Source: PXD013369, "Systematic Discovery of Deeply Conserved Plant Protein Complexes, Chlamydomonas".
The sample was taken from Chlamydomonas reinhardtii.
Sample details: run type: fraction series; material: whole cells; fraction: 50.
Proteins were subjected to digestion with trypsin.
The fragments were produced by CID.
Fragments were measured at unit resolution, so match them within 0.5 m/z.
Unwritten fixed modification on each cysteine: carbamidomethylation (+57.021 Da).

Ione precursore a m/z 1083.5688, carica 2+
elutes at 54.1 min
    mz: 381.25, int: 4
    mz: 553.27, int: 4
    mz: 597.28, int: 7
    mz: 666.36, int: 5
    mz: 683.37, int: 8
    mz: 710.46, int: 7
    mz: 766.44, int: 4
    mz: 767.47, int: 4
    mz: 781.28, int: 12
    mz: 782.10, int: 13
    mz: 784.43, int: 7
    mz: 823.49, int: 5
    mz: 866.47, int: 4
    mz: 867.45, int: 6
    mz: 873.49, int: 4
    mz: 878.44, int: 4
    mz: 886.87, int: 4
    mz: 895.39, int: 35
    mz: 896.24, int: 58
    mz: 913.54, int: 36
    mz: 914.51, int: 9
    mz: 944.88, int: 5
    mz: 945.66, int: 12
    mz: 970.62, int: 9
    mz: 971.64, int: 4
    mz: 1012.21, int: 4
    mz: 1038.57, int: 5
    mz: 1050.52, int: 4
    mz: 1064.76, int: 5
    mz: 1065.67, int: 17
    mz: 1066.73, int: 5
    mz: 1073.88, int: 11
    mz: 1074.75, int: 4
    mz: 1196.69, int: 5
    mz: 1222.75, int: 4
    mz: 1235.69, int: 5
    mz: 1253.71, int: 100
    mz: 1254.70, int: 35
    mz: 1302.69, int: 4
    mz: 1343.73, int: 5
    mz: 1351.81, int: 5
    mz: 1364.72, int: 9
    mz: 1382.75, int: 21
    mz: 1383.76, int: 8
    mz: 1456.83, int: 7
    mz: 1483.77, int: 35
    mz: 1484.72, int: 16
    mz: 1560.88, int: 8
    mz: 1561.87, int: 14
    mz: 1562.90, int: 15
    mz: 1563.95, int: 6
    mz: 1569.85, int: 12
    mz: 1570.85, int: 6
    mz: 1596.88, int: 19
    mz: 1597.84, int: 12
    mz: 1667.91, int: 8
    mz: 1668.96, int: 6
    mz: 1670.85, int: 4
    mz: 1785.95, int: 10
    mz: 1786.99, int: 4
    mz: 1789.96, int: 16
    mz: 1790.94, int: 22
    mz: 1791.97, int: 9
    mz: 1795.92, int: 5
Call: KLEQALTEPGEFLLTDFSK, probability 99%
Mods: none; Elemental formula: C99H156N22O32; Mass error: -1.2 ppm; Cleavages seen: 12 of 18; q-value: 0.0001; From protein: E1 ubiquitin-activating enzyme (CHLRE_09g386400v5, A8J1C1); Residues: 292-310; Residues the ladder does not order: K1-E3, P9-E11, F17-K19
Peak assignments: 381.25 y3, 553.27 b5-NH3, 597.28 y5, 666.36 b6-NH3, 683.37 b6, 710.46 y6, 766.44 b7-H2O, 767.47 b7-NH3, 784.43 b7, 823.49 y7, 895.39 b8-H2O, 913.54 b8, 914.51 b8 iso1, 970.62 y8, 971.64 y8 iso1, 1050.52 b10-NH3, 1196.69 b11, 1235.69 y11-H2O, 1253.71 y11, 1254.70 y11 iso1, 1343.73 b12, 1364.72 y12-H2O, 1382.75 y12, 1383.76 y12 iso1, 1456.83 b13, 1483.77 y13, 1484.72 y13 iso1, 1569.85 b14, 1570.85 b14 iso1, 1596.88 y14, 1597.84 y14 iso1, 1667.91 y15, 1668.96 y15 iso1, 1670.85 b15, 1785.95 b16, 1786.99 b16 iso1, 1795.92 y16